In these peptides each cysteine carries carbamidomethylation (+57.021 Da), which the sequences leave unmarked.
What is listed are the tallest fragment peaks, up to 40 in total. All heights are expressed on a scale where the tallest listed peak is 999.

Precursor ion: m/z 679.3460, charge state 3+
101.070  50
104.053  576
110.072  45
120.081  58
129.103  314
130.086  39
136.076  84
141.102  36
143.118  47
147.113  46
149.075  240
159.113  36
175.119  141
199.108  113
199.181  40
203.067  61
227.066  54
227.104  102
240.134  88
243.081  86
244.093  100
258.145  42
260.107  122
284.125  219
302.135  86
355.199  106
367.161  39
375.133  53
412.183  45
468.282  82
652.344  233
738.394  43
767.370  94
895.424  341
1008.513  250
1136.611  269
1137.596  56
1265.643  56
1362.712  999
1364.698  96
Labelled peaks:
101.070 → Q immonium
104.053 → M immonium
136.076 → Y immonium
175.119 → y1
199.108 → int. PE-CO
203.067 → int. DS
227.104 → int. PE
240.134 → int. EK-H2O
243.081 → b2-NH3
244.093 → int. QD
258.145 → int. EK
260.107 → b2
284.125 → int. DSV-H2O
302.135 → int. DSV
355.199 → int. PEK
375.133 → b3
468.282 → int. IPEK
652.344 → y5
738.394 → y12^2
767.370 → y6
895.424 → y7
1008.513 → y8
1136.611 → y9
1265.643 → y10
1362.712 → y11
Peptide call: MQDSVIPEKIQDNYSIR (0.99)
Mods: none
Theoretical neutral mass: 2035.0044 Da
Explained intensity: 79%
Cleavages seen: 11 of 16
Source protein: tyrosine ammonia-lyase (HMPREF9195_00718, A0AA87TFD7)
Protein positions: 267-283
Order taken from the database: M1-Q2, S4-V5, N13-I16

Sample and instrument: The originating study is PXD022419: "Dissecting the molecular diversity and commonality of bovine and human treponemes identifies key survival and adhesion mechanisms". Experimental condition: material: cell pellet. Peptides were generated by digestion with trypsin. For these measurements the instrument was Q Exactive.